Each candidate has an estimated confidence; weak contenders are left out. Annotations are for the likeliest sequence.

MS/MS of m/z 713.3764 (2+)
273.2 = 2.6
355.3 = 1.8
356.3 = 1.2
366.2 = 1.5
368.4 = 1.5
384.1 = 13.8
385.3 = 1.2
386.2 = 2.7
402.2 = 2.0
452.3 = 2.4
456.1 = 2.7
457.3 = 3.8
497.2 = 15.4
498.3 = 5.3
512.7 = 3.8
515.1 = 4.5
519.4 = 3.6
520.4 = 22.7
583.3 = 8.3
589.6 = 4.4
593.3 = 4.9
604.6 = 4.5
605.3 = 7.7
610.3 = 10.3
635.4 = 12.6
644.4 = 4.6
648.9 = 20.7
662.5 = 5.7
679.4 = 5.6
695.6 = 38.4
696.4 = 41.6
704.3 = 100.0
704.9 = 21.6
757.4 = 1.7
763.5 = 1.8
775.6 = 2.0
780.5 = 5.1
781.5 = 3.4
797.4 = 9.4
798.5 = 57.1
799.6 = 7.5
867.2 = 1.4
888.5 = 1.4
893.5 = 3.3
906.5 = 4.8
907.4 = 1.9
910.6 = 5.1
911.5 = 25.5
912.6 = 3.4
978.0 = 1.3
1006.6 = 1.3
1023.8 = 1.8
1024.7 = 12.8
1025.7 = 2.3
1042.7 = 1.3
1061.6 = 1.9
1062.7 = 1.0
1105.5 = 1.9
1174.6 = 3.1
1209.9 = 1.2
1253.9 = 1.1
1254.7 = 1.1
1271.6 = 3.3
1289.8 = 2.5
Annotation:
| m/z | ion |
|---|---|
| 520.4 | y4+ |
| 635.4 | y5+ +D |
| 798.5 | y6+ +Y |
| 911.5 | y7+ +I |
| 1024.7 | y8+ +L |
| 605.3 | y10++ +GQ |
| 648.9 | y11++ +S |
| 402.2 | b4+ |
| 906.5 | b8+ |
| 1105.5 | b10+ +AQ |
| 1271.6 | b11+ +R(+10.01) |
| 780.5 | y6-H2O+ |
| 893.5 | y7-H2O+ |
| 384.1 | b4-H2O+ |
| 497.2 | b5-H2O+ |
| 610.3 | b6-H2O+ |
| 888.5 | b8-H2O+ |
| 704.3 | p-H2O++ |
| 799.6 | y6+ iso1 |
| 907.4 | b8+ iso1 |
| 912.6 | y7+ iso1 |
| 1025.7 | y8+ iso1 |
Sequence: ESGQLIYDAQR(+10.01)K(+8.01) (0.99)
Modifications: a heavy SILAC label on R11 and a heavy SILAC label on K12
Chemical formula: C48[13C]12H98N12[15N]6O21
Calculated monoisotopic mass: 1424.7379 Da
Share of listed intensity explained: 60%
Protein match: Ribonuclease J 1 (rnj1, Q99V09)
Residues: 496-507
Organism: Staphylococcus aureus
Neutral mass: 1424.738 Da
Residues whose order the peaks leave open: G3-Q4, A9-Q10

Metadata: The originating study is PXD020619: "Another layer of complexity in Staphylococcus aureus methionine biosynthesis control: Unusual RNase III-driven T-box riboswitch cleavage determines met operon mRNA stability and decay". Derived from Staphylococcus aureus subsp. aureus str. Newman. Sample conditions: strain: Newman; material: cells; medium: chemically defined medium without methionine; treatment: methionine addition after methionine deprivation; dose: 10 mM methionine. The protease here was trypsin. The fragment scans are low resolution (about ±0.5 m/z).